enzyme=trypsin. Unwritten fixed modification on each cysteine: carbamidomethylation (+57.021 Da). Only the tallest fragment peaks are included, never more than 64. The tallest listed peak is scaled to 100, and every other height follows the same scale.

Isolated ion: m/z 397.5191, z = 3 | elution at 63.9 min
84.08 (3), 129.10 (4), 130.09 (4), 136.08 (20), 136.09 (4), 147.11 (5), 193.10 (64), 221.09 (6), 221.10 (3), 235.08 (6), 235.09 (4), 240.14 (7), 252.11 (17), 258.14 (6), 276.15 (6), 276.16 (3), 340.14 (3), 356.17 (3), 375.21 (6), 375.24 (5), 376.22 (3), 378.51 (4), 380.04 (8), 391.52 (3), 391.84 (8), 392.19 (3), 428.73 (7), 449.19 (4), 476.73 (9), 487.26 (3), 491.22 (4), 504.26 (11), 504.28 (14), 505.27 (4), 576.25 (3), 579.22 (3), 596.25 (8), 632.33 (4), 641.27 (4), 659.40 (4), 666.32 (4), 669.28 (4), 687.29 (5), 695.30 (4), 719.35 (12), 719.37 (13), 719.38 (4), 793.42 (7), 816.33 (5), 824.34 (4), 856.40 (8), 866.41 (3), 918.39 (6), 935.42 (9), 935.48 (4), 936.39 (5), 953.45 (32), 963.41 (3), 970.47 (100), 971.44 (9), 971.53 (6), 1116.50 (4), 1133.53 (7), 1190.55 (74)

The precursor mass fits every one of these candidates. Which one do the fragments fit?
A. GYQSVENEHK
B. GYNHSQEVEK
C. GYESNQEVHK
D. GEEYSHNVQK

Selected: B, GYNHSQEVEK. b and y ions matched: 4 for A, 11 for B, 4 for C and 2 for D.

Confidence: very high
Assigned peaks:
* 129.10 = y1-H2O
* 136.08 = imm(Y)
* 147.11 = y1
* 193.10 = a2
* 221.09 = b2
* 252.11 = internal NH
* 258.14 = y2-H2O
* 276.15 = y2
* 391.52 = precursor-H2O³⁺
* 391.84 = precursor-NH3³⁺
* 449.19 = b8-H2O²⁺
* 476.73 = y8-H2O²⁺
* 504.26 = y4
* 632.33 = y5
* 669.28 = b6-H2O
* 687.29 = b6
* 719.37 = y6
* 816.33 = b7
* 856.40 = y7
* 953.45 = y8-NH3
* 970.47 = y8
* 1116.50 = y9-NH3
* 1133.53 = y9
* 1190.55 = precursor